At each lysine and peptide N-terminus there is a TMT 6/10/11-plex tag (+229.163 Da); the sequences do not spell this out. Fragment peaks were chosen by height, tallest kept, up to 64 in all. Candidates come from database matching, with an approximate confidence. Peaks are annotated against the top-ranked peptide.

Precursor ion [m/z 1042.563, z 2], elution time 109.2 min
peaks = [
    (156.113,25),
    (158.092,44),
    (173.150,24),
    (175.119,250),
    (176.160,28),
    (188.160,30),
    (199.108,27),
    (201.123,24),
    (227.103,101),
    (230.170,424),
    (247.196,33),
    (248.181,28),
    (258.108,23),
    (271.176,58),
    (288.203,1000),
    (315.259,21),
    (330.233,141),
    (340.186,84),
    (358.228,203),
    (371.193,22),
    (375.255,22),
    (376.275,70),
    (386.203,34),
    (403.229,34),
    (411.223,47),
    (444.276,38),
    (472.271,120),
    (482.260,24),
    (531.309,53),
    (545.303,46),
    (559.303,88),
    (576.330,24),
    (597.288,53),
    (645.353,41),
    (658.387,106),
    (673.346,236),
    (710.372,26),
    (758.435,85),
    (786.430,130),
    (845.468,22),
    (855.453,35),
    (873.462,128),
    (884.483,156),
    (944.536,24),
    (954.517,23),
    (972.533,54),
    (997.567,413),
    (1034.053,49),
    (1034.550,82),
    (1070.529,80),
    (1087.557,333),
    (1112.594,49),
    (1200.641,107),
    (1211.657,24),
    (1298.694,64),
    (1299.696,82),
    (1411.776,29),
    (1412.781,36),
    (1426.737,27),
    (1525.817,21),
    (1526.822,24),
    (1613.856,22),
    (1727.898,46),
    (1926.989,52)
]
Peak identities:
- y1-NH3+, 158.092
- y1+, 175.119
- internal PE-CO, 199.108
- internal LS, 201.123
- internal PE, 227.103
- cleaved tag, 230.170
- internal AAD, 258.108
- y2-NH3+, 271.176
- y2+, 288.203
- a1+, 330.233
- internal LPE, 340.186
- b1+, 358.228
- internal LAAD, 371.193
- y3-NH3+, 386.203
- y3+, 403.229
- internal PELA, 411.223
- a2+, 444.276
- b2+, 472.271
- internal PELAA, 482.260
- a3+, 531.309
- y5+, 545.303
- b3+, 559.303
- internal PELAAD, 597.288
- a4+, 645.353
- y6+, 658.387
- b4+, 673.346
- a5+, 758.435
- b5+, 786.430
- a6+, 845.468
- b6-H2O+, 855.453
- b6+, 873.462
- y8+, 884.483
- a7+, 944.536
- b7-H2O+, 954.517
- b7+, 972.533
- y9+, 997.567
- precursor-NH3++, 1034.053
- precursor-NH3++ isotope, 1034.550
- b8-NH3+, 1070.529
- b8+, 1087.557
- y10+, 1112.594
- b9+, 1200.641
- y11+, 1211.657
- y12+, 1298.694
- y12+ isotope, 1299.696
- y13+, 1411.776
- y13+ isotope, 1412.781
- b11+, 1426.737
- y14+, 1525.817
- y14+ isotope, 1526.822
Peptide: QNSNLSVDLPELAADLR
Confidence: 99%
Modified residues: only the fixed ones; Elemental formula: C86[13C]4H151N24[15N]O31; Monoisotopic mass: 2083.1112 Da; Share of listed intensity explained: 92%; From protein: Bifunctional peptidase and (3S)-lysyl hydroxylase JMJD7 (JMJD7, Q9VU77); Location: 127-143; Residues the ladder does not order: P10-E11

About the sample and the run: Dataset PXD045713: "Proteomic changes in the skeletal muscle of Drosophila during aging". Sample source (organism): Drosophila melanogaster. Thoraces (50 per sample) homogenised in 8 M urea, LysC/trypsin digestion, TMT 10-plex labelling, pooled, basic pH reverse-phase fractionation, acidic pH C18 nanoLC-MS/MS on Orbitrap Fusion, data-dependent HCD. The proteins underwent trypsin digestion. Data were collected with HCD fragmentation on Orbitrap Fusion.